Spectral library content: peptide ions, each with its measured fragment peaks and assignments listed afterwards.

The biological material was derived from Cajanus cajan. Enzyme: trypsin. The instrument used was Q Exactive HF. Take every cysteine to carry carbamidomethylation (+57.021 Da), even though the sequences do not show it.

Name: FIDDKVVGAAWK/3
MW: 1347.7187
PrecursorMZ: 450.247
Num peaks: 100
130.065 6
130.086 34 y1-NH3
130.106 3
131.082 3
132.081 11
143.118 3
147.113 47 y1
157.098 5 internal-VG
158.093 7
159.076 7
159.092 88 immonium W
169.134 3
171.149 3
175.119 20
183.149 4
185.056 7
199.180 3
200.104 8 internal-GAA
201.124 4
203.066 4
209.092 7
209.140 8
226.119 29
228.134 14 internal-VGA
230.129 7 internal-AW-CO
233.165 100 a2
237.135 17
244.129 15 internal-DK
254.150 3
256.166 10 internal-VVG
258.124 9 internal-AW
260.155 18
260.196 18
266.150 8
271.177 11
288.119 8
288.171 11
288.203 36
294.144 26
298.155 7
299.172 18 internal-VGAA
299.207 3
312.155 20
315.181 6 y2-H2O
316.164 13 y2-NH3
323.135 20
325.186 7 y9 3+
327.203 11 internal-VVGA
333.145 3
333.167 61
333.192 59 y2
341.144 14
343.198 9 internal-DKV
351.177 69 b6-NH3 2+
358.187 13
359.155 14 internal-DDK
370.246 3
383.192 9
386.181 11 internal-GAAW
404.229 27 y3
416.286 28
417.246 3
429.763 6 y8 2+
430.228 9
440.212 22
448.230 15
457.256 10 y4-H2O
458.224 30 internal-DDKV
475.266 15 y4
485.250 11
487.277 7 y9 2+
488.282 16
491.214 4 b4
515.355 8
516.358 12
519.306 3
529.297 8
532.287 76 y5
544.791 7 y10 2+
547.299 28
553.298 9
557.294 8
571.309 11
575.314 57
584.319 4
586.392 13
587.395 28
599.303 4
631.355 91 y6
660.380 14
688.399 37
700.370 6 b6-H2O
714.326 3
718.378 7 b6
730.425 66 y7
738.378 3
756.388 8
785.363 4
801.482 34
858.520 4 y8
Certainty: 99%

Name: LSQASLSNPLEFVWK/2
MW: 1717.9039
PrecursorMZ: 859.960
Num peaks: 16
159.092 24 immonium W
173.129 33 a2
200.103 22 internal-QA
216.097 27 internal-SQ
311.171 62 b3-H2O
333.191 75 y2
340.187 27 internal-PLE
432.262 34 y3
487.254 56 b5
579.330 33 y4
778.263 29
918.507 100 y7
1119.580 63 y9
1232.661 22 y10
1319.702 26 y11
1390.750 19 y12
Certainty: 99%